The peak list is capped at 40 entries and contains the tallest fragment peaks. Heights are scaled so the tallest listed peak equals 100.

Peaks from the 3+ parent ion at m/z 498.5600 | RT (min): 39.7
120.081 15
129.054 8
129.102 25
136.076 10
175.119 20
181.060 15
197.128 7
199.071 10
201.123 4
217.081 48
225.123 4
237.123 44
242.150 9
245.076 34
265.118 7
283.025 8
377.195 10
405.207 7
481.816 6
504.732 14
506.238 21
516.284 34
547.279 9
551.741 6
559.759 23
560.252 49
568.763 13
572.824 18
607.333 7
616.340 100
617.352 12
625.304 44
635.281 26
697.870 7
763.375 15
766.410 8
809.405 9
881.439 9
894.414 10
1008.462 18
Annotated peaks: y1 175.119, a2 217.081, IQ internal 242.150, b2 245.076, y3 377.195, y8++ 504.732, y4 506.238, y9-H2O++ 559.759, y9-NH3++ 560.252, y9++ 568.763, y10++ 625.304, y5 635.281, y6 763.375, y7 894.414, y8 1008.462
Matches:
  DEIQNMKEEMAR (confidence 99%)
Modifications: none; Molecular formula: C59H100N18O23S2; Monoisotopic mass: 1492.6650 Da; Mass error: -4.6 ppm; Explained intensity: 47%; Bonds covered: 9 of 11

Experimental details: Biological source: Homo sapiens. Acquired with HCD fragmentation.